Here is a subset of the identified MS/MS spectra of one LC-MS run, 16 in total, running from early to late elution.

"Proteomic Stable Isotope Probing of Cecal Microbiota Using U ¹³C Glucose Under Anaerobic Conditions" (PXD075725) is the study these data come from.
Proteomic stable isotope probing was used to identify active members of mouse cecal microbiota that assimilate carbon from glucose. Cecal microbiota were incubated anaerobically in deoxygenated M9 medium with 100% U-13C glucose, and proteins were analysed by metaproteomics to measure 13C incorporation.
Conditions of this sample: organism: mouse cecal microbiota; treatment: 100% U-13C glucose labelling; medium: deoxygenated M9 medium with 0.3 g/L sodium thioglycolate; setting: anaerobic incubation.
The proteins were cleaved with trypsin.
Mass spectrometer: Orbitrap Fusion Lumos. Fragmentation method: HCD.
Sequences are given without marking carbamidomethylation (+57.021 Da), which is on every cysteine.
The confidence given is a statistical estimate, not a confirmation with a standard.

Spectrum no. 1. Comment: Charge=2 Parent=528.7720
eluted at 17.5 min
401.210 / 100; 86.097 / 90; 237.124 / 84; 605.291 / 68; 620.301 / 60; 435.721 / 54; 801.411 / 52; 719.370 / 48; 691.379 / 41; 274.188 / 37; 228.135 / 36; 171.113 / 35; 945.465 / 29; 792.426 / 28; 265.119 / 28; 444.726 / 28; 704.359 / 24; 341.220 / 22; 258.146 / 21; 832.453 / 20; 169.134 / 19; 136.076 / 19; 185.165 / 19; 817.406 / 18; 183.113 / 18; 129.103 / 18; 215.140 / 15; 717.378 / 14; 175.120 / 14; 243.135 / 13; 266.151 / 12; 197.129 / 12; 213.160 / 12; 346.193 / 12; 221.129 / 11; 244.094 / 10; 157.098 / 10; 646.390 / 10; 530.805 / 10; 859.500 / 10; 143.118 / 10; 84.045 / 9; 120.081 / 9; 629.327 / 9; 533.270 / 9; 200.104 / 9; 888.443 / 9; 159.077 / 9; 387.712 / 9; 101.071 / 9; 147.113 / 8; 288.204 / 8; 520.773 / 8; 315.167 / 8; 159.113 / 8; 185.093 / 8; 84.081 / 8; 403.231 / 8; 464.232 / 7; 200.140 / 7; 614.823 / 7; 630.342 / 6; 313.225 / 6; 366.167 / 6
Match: TYTPQTFAK
Conf.: 90%
Alternatives: nothing close
Annotation: a2+ at 237.124, y6+ at 691.379, y7+ at 792.426, b2+ at 265.119, immonium Y at 136.076, y1-H2O+ at 129.103, y6++ at 346.193, immonium Q-NH3 at 84.045, immonium F at 120.081, y7-H2O++ at 387.712, immonium Q at 101.071, y1+ at 147.113, immonium K-NH3 at 84.081, y2-H2O+ at 200.140, b3+ at 366.167

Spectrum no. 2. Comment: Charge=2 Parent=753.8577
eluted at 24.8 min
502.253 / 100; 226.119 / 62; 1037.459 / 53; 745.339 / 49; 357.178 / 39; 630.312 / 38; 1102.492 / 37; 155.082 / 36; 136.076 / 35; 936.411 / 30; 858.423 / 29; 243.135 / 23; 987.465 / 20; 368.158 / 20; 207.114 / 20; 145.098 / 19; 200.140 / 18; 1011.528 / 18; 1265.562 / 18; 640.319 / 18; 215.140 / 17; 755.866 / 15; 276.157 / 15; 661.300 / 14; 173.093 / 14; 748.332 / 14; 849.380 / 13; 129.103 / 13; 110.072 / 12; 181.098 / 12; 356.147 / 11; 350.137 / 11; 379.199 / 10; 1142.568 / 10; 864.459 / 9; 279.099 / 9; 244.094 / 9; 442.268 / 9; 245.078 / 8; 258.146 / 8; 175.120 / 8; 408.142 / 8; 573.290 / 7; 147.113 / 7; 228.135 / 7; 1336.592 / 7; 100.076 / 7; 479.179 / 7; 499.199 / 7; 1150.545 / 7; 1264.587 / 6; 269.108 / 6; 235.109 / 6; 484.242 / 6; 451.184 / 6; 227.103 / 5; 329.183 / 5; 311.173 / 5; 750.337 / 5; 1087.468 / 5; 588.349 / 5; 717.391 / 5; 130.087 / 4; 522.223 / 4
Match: IENITSTSPEMER
Conf.: 99%
Alternatives: nothing close
Annotation: y9+ at 1037.459, b3+ at 357.178, y8+ at 936.411, b2+ at 243.135, a2+ at 215.140, y5+ at 661.300, y6+ at 748.332, y7+ at 849.380, y1+ at 175.120, y10+ at 1150.545, y11+ at 1264.587, a3+ at 329.183
Another precursor seems to contribute: ATAYDEIDGAPEEK (2+, m/z 754.84): y1+ at 147.113, b2+ at 173.093, y2+ at 276.157, y4+ at 502.253, b5+ at 522.223, y5+ at 573.290, y6+ at 630.312, y7+ at 745.339, y8+ at 858.423, y9+ at 987.465, y10+ at 1102.492, y11+ at 1265.562, y12+ at 1336.592

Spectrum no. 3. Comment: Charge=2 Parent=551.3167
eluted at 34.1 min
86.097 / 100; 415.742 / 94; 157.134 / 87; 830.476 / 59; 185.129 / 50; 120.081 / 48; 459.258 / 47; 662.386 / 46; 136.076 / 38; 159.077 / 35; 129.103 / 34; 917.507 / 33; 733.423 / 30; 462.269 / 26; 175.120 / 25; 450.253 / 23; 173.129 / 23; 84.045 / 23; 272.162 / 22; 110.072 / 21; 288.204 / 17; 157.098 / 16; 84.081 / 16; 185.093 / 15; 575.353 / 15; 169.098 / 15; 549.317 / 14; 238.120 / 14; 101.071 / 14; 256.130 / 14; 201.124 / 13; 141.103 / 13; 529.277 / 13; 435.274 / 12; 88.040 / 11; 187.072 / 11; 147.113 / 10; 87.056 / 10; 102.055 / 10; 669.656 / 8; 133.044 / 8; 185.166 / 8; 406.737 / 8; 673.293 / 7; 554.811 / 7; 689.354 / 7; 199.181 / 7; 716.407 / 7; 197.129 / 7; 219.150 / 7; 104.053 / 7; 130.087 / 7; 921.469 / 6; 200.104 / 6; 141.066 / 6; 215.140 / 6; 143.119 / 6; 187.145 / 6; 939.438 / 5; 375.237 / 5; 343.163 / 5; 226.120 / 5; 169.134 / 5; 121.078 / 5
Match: ALSPASISSIR
Conf.: 99%
Alternatives: nothing close
Annotation: immonium L/I at 86.097, y8++ at 415.742, a2+ at 157.134, y8+ at 830.476, b2+ at 185.129, y9++ at 459.258, y6+ at 662.386, int(AS) at 159.077, y9+ at 917.507, y7+ at 733.423, y4+ at 462.269, y1+ at 175.120, y9-H2O++ at 450.253, int(LS-CO) at 173.129, b3+ at 272.162, y2+ at 288.204, int(SP-CO) at 157.098, int(SP) at 185.093, y5+ at 575.353, int(PA) at 169.098, int(SPA-H2O) at 238.120, int(SPA) at 256.130, int(LS) at 201.124, int(PA-CO) at 141.103, y8-H2O++ at 406.737, int(AS-H2O) at 141.066, y3+ at 375.237, int(SPAS) at 343.163

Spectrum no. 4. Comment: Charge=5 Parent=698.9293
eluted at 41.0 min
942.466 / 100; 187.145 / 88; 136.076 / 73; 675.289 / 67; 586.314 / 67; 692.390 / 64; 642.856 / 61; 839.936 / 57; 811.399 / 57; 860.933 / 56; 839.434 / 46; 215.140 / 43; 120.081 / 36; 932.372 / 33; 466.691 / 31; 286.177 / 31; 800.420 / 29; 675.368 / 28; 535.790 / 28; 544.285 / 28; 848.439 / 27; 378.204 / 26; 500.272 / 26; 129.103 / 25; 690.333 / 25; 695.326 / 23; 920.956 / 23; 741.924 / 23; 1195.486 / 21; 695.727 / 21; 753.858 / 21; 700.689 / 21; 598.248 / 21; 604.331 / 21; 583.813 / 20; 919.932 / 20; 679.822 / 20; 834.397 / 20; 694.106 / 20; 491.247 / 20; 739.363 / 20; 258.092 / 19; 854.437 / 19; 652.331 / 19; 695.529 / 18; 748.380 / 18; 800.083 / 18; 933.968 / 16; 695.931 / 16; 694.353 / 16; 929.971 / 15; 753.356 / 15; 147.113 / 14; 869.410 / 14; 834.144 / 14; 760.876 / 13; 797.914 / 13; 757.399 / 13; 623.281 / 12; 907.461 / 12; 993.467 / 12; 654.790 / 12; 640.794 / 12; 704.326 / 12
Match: ASSGQKHEAYGELFFTEETKYNPHSPYSASK
Conf.: 90%
Alternatives: nothing close
Annotation: immonium Y at 136.076, immonium F at 120.081, y1-H2O+ at 129.103, precursor-H2O^5 at 695.326, precursor-NH3^5 iso1 at 695.727, b14++ iso1 at 753.858, y16++ at 919.932, b13++ at 679.822, y7+ at 739.363, y6+ at 652.331, precursor-NH3^5 at 695.529, precursor-NH3^5 iso2 at 695.931, b14++ at 753.356, y1+ at 147.113, y15++ at 869.410, b12++ at 623.281, y17++ at 993.467

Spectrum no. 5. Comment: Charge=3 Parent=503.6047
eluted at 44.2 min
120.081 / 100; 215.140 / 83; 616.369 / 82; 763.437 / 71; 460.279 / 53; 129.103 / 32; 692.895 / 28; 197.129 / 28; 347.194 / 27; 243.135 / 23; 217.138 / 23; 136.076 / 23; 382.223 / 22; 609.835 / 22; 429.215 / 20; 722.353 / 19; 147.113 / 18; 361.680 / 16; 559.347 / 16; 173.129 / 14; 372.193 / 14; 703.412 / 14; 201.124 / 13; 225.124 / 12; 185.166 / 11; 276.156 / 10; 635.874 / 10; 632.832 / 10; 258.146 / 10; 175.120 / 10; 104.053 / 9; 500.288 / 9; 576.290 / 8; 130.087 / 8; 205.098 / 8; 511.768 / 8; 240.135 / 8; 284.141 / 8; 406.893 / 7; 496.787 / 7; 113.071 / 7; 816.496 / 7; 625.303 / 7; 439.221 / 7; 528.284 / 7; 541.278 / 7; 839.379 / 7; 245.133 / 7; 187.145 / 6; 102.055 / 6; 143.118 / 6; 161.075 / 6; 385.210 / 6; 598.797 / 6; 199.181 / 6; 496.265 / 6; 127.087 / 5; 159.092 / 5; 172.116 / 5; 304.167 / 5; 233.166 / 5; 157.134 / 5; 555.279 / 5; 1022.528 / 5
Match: IAKPLFSDEDFVK
Conf.: 90%
Alternatives: nothing close
Annotation: immonium F at 120.081, y1-H2O+ at 129.103, y3++ at 197.129, y1+ at 147.113, y1-NH3+ at 130.087, y7+ at 839.379, immonium E at 102.055, y10++ at 598.797, a2+ at 157.134

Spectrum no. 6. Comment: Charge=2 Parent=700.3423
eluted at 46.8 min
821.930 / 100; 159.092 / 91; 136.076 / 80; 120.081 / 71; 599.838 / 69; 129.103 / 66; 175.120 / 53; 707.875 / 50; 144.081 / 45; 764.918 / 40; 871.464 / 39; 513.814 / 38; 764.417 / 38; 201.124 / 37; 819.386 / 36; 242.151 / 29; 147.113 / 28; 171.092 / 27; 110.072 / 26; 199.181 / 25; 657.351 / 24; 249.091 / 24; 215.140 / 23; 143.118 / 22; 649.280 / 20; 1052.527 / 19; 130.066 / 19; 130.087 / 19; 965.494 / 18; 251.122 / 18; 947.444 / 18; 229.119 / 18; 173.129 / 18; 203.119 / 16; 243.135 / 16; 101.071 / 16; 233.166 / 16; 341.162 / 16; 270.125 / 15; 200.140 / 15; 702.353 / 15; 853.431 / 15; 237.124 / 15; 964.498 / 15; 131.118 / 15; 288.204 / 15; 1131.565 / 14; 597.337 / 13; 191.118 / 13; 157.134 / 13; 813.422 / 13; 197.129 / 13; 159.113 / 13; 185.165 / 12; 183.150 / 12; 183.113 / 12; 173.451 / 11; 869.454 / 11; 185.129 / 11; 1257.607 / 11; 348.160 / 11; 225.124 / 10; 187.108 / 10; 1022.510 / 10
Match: M(ox)TVAQYLDSEVK
Conf.: 90%
Alternatives: nothing close
Annotation: immonium Y at 136.076, y1-H2O+ at 129.103, y1+ at 147.113, b2+ at 249.091, y9+ at 1052.527, y1-NH3+ at 130.087, immonium Q at 101.071, y7+ at 853.431, b3+ at 348.160

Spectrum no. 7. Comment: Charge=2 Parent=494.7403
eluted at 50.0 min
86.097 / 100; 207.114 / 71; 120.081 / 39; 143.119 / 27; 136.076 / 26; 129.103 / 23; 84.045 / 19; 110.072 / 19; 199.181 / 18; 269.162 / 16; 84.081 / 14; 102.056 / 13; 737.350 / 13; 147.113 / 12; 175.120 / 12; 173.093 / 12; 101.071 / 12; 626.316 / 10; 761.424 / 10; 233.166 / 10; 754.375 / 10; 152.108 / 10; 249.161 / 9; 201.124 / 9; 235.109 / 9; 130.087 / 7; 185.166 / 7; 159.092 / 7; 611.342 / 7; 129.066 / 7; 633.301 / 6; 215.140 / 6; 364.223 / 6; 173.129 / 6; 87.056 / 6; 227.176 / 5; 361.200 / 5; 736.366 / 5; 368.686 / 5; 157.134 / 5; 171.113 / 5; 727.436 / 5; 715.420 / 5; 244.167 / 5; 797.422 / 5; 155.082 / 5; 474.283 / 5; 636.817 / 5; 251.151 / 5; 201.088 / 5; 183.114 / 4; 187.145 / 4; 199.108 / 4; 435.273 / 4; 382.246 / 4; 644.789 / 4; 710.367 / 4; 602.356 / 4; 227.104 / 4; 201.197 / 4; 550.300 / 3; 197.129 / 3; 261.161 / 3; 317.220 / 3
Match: SFQDELHL
Conf.: 98%
Alternatives: nothing close
Annotation: immonium L/I at 86.097, a2+ at 207.114, immonium F at 120.081, immonium E-H2O at 84.045, immonium H at 110.072, y2+ at 269.162, immonium E at 102.056, y6-NH3+ at 737.350, immonium Q at 101.071, y5+ at 626.316, y6+ at 754.375, b2+ at 235.109, y6-H2O+ at 736.366, y6-H2O++ at 368.686, y2-H2O+ at 251.151, y3+ at 382.246

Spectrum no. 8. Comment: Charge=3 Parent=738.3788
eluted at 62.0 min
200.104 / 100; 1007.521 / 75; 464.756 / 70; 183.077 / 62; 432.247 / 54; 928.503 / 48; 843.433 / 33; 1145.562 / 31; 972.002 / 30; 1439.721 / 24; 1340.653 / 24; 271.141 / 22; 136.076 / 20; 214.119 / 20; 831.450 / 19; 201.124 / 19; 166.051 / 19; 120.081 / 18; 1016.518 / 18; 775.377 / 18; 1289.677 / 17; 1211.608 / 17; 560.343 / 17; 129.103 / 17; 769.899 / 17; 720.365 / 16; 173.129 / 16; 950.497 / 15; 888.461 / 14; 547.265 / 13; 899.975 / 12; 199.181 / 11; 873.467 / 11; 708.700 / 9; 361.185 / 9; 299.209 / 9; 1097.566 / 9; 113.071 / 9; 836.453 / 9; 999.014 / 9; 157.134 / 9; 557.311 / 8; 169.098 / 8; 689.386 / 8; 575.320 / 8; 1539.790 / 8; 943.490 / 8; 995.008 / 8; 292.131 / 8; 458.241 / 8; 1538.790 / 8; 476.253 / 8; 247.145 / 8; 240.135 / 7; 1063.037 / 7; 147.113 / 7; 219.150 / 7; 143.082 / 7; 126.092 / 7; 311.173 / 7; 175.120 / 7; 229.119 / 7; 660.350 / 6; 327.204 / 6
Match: AQAGSIFVVENFNFEKPSTK
Conf.: 99%
Alternatives: nothing close
Annotation: b2+ at 200.104, y18++ at 1007.521, b2-NH3+ at 183.077, y4+ at 432.247, y14++ at 843.433, y17++ at 972.002, y12+ at 1439.721, y11+ at 1340.653, b3+ at 271.141, int(SI) at 201.124, immonium F at 120.081, y10+ at 1211.608, y5+ at 560.343, y1-H2O+ at 129.103, y13++ at 769.899, y12++ at 720.365, int(SI-CO) at 173.129, y8+ at 950.497, y15++ at 899.975, y9+ at 1097.566, y7+ at 836.453, y18-NH3++ at 999.014, y6+ at 689.386, y13+ iso1 at 1539.790, y16++ at 943.490, y13+ at 1538.790, int(FV) at 247.145, y19-NH3++ at 1063.037, y1+ at 147.113, int(FV-CO) at 219.150, int(VE) at 229.119

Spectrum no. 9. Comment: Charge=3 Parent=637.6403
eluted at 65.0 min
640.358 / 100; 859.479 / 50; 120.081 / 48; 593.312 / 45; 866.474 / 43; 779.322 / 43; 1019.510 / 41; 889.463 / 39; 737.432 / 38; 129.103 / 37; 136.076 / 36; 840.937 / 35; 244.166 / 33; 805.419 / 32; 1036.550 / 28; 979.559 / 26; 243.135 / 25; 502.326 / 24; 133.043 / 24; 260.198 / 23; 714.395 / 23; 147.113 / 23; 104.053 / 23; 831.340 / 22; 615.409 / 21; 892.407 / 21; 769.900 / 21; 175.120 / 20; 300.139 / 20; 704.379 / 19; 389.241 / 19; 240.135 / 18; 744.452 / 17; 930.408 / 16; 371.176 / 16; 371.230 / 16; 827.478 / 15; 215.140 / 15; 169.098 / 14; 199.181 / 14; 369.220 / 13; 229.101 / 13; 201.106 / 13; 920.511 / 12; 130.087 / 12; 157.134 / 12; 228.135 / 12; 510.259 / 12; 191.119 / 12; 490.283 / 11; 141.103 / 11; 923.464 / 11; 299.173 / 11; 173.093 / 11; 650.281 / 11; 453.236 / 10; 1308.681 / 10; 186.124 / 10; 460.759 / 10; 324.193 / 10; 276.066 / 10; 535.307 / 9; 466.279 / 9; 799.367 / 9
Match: DKNYEELCDELIELK
Conf.: 99%
Alternatives: nothing close
Annotation: y7+ at 859.479, b6+ at 779.322, y8+ at 1019.510, y1-H2O+ at 129.103, immonium Y at 136.076, y4+ at 502.326, immonium C(cam) at 133.043, y2+ at 260.198, y1+ at 147.113, y5+ at 615.409, b7+ at 892.407, y3+ at 389.241, y6+ at 744.452, y3-H2O+ at 371.230, y1-NH3+ at 130.087, y8++ at 510.259, b5+ at 650.281
Another precursor seems to contribute: MPAAMVDDVLETGLYKR (3+, m/z 636.99): y1+ at 175.120, b2+ at 229.101, b3+ at 300.139, b4+ at 371.176, y3+ at 466.279, y6+ at 737.432, b8+ at 831.340, y7+ at 866.474, b9+ at 930.408, y8+ at 979.559, y11+ at 1308.681

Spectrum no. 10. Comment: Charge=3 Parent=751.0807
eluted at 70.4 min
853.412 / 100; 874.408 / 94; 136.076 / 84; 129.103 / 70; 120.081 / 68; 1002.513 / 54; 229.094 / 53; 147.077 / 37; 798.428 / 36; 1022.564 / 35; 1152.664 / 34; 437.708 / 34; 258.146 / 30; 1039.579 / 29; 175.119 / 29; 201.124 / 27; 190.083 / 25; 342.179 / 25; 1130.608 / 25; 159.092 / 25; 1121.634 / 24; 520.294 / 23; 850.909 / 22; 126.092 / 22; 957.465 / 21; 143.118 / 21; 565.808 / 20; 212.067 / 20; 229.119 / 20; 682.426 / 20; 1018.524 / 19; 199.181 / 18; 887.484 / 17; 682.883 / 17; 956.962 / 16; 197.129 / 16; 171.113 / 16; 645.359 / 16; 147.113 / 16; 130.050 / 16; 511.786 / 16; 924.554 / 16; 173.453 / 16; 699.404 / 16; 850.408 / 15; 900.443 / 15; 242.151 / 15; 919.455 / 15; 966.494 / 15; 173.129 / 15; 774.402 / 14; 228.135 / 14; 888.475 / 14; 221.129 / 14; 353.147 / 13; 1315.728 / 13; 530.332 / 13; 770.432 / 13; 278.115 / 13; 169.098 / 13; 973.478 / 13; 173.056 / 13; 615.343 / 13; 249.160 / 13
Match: ILRGELPNEVKDLEDEIIR
Conf.: 99%
Alternatives: nothing close
Annotation: y8+ at 1002.513, b9+ at 1022.564, y1+ at 175.119, y9+ at 1130.608, b10+ at 1121.634, y9++ at 565.808, b6+ at 682.426, a2+ at 199.181, y7+ at 887.484, b12++ at 682.883, y5+ at 645.359, b9++ at 511.786, y6+ at 774.402, y4+ at 530.332, y10++ at 615.343

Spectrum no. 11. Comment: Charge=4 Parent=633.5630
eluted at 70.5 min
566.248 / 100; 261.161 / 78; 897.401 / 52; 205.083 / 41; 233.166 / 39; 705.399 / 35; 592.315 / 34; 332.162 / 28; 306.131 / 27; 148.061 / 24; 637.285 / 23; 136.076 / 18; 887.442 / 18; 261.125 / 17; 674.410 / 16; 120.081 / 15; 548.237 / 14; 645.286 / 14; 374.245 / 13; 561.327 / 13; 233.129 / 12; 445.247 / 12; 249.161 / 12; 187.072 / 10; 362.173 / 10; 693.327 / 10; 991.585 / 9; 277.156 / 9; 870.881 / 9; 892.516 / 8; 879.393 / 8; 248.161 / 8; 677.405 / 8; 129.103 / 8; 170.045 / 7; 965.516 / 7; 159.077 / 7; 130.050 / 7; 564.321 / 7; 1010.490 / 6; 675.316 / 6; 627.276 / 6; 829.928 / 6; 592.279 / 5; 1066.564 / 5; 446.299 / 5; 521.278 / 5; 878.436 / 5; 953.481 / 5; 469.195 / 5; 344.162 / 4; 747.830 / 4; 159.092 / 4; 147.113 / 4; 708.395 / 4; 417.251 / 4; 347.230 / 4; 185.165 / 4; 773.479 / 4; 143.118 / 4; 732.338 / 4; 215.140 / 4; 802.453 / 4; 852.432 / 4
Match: DDKAGTGIDSFSHYYTVIDVVTK
Conf.: 99%
Alternatives: nothing close
Annotation: y10-NH3++ at 592.315, immonium Y at 136.076, y15++ at 887.442, y6+ at 674.410, immonium F at 120.081, b7+ at 645.286, y5+ at 561.327, b16-H2O++ at 870.881, y2+ at 248.161, y1-H2O+ at 129.103, b7-H2O+ at 627.276, y14++ at 829.928, y4+ at 446.299, y15-H2O++ at 878.436, b14++ at 747.830, y1+ at 147.113, y3+ at 347.230, y7+ at 773.479, y4-NH3++ at 215.140

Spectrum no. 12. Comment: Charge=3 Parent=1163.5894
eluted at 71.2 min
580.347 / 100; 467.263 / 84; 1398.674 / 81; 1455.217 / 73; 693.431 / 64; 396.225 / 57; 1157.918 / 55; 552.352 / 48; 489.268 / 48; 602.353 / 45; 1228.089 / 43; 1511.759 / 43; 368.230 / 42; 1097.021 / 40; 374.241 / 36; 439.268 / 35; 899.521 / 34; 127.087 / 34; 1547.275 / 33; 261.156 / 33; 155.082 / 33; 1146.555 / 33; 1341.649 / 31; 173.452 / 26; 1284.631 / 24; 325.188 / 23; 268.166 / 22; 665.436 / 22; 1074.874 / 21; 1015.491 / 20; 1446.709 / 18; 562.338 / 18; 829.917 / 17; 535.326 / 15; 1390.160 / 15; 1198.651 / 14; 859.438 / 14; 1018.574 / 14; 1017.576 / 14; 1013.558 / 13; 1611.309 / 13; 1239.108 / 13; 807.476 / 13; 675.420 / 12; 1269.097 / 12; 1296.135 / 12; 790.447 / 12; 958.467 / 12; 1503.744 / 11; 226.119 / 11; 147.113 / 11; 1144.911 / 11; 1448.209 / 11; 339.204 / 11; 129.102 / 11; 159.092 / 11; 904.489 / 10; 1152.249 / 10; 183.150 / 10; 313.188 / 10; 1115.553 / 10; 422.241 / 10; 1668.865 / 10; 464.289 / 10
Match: GPLGAALLNNLYVYNGAEHGHEANNPTVIDINK
Conf.: 99%
Alternatives: nothing close
Annotation: b7+ at 580.347, b6+ at 467.263, y25++ at 1398.674, y26++ at 1455.217, b8+ at 693.431, b5+ at 396.225, precursor-NH3+++ at 1157.918, a7+ at 552.352, y4+ at 489.268, y5+ at 602.353, y22++ at 1228.089, y27++ at 1511.759, a5+ at 368.230, y20++ at 1097.021, y3+ at 374.241, a6+ at 439.268, y8+ at 899.521, a2+ at 127.087, y28++ at 1547.275, y2+ at 261.156, b2+ at 155.082, y21++ at 1146.555, y24++ at 1341.649, y23++ at 1284.631, b4+ at 325.188, b3+ at 268.166, a8+ at 665.436, y19++ at 1015.491, b7-H2O+ at 562.338, y15++ at 829.917, y25-NH3++ at 1390.160, y11+ at 1198.651, b11-NH3+ iso1 at 1018.574, b11-NH3+ at 1017.576, y9+ at 1013.558, y30++ at 1611.309, b9+ at 807.476, b8-H2O+ at 675.420, b9-NH3+ at 790.447, y18++ at 958.467, y1+ at 147.113, int(PLGA) at 339.204, y1-H2O+ at 129.102, b10-NH3+ at 904.489, int(LGAA) at 313.188

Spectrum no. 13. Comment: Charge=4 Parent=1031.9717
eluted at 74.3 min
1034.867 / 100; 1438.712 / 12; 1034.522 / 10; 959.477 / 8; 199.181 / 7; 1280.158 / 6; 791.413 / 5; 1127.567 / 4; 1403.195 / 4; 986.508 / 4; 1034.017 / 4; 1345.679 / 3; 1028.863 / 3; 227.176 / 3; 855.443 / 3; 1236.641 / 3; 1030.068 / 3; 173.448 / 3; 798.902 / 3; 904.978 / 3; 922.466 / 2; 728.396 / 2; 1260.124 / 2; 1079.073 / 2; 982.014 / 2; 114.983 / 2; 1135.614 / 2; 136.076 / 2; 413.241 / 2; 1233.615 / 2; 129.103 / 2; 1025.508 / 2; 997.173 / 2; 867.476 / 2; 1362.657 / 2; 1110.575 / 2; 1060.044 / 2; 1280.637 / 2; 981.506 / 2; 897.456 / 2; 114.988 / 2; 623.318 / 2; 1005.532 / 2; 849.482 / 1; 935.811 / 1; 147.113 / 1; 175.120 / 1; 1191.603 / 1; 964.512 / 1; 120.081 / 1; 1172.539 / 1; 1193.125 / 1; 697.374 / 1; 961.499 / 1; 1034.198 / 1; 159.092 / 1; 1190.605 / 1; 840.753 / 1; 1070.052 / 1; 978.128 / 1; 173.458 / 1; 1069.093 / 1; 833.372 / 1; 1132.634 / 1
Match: DATNEAIRDWCCNPSDTFYVIGSTVGPHPYPQMVAR
Conf.: 90%
Alternatives: nothing close
Annotation: y18++ at 986.508, y16++ at 855.443, y15++ at 798.902, y17++ at 904.978, y23++ at 1260.124, immonium Y at 136.076, y20++ at 1110.575, y19++ at 1060.044, y1+ at 175.120, immonium F at 120.081, b10+ at 1172.539, y8+ at 961.499, immonium W at 159.092

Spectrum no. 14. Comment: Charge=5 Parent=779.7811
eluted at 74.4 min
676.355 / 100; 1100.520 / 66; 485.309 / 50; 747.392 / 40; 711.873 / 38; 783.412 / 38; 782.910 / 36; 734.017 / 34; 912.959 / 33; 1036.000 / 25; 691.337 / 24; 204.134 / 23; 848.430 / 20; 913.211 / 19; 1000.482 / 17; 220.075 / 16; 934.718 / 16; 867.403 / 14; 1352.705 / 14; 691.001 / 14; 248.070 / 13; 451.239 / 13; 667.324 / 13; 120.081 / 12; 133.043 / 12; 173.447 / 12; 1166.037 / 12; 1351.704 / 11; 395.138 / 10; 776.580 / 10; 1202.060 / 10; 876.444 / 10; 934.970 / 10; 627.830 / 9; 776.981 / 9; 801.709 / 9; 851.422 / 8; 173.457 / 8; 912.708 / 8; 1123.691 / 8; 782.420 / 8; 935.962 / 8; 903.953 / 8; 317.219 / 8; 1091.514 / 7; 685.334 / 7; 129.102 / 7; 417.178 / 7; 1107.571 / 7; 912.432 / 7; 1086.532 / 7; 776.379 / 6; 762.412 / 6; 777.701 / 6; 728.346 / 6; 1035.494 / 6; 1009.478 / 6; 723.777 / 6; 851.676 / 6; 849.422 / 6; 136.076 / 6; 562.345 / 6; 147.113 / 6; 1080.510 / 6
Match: CSFVCPHAAIRPFVLDEAEMAAAPFGDEHAIPAIGK
Conf.: 90%
Alternatives: nothing close
Annotation: y13++ at 676.355, b19++ at 1100.520, y5+ at 485.309, y15++ at 747.392, y14++ at 711.873, y16++ iso1 at 783.412, y16++ at 782.910, b19+++ at 734.017, y18++ at 912.959, b18++ at 1036.000, b18+++ iso1 at 691.337, y2+ at 204.134, y17++ at 848.430, b17++ at 1000.482, a2+ at 220.075, y13+ iso1 at 1352.705, b18+++ at 691.001, b2+ at 248.070, y13+++ at 451.239, b17+++ at 667.324, immonium F at 120.081, a1+ at 133.043, b20++ at 1166.037, y13+ at 1351.704, b3+ at 395.138, precursor-NH3^5 iso1 at 776.580, y12++ at 627.830, b16++ at 935.962, y18-H2O++ at 903.953, y3+ at 317.219, b19-H2O++ at 1091.514, y1-H2O+ at 129.102, int(PFGD) at 417.178, y11+ at 1107.571, precursor-NH3^5 at 776.379, b20+++ at 777.701, y1+ at 147.113

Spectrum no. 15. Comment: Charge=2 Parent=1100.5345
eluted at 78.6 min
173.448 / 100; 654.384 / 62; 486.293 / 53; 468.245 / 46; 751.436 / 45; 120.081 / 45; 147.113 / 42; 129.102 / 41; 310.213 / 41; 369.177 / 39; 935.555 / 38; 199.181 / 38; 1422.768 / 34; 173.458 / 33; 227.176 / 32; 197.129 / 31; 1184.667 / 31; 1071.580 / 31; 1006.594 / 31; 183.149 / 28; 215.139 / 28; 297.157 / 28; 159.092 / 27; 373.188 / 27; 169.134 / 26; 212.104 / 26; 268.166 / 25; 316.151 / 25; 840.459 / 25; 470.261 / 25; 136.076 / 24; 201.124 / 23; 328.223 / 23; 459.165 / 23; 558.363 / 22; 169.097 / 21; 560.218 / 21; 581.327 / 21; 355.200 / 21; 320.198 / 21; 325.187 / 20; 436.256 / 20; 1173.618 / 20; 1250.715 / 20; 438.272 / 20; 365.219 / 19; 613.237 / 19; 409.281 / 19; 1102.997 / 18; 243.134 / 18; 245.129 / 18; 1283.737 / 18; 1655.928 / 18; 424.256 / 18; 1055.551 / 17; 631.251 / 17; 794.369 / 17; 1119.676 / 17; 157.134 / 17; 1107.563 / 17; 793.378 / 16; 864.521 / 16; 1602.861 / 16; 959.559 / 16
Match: TGCGTTAEGDMLAALGLIYGTK
Conf.: 90%
Alternatives: nothing close
Annotation: y4+ at 468.245, y7+ at 751.436, y1+ at 147.113, y1-H2O+ at 129.102, y9+ at 935.555, y14+ at 1422.768, y10+ at 1006.594, immonium Y at 136.076, b5-H2O+ at 459.165, b6-H2O+ at 560.218, y5+ at 581.327, y12+ at 1250.715, b7-H2O+ at 631.251, y11+ at 1119.676, y8+ at 864.521

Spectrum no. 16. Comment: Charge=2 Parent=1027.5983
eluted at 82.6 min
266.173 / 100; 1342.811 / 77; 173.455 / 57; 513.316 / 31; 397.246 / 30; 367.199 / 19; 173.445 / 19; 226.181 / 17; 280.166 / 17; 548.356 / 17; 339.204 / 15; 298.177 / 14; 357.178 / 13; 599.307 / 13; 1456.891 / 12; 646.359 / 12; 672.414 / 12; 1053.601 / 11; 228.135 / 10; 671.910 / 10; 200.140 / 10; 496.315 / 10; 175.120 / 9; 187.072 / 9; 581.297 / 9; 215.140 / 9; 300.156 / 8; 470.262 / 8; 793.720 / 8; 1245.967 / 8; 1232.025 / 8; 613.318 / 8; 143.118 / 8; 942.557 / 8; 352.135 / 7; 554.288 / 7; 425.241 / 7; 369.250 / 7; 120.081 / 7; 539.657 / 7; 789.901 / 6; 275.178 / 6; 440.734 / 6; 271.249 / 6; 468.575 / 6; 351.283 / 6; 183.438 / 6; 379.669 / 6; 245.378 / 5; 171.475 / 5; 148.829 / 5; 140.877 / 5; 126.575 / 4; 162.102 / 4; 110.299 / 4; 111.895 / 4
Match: AVGELELPVEILKDFLIR
Conf.: 90%
Alternatives: nothing close
Annotation: y11+ at 1342.811, y4+ at 548.356, b4+ at 357.178, b6+ at 599.307, y5-NH3+ at 646.359, y11++ iso1 at 672.414, b3+ at 228.135, y11++ at 671.910, a3+ at 200.140, y1+ at 175.120, b6-H2O+ at 581.297, int(GEL) at 300.156, b5+ at 470.262, a2+ at 143.118, y16++ at 942.557, immonium F at 120.081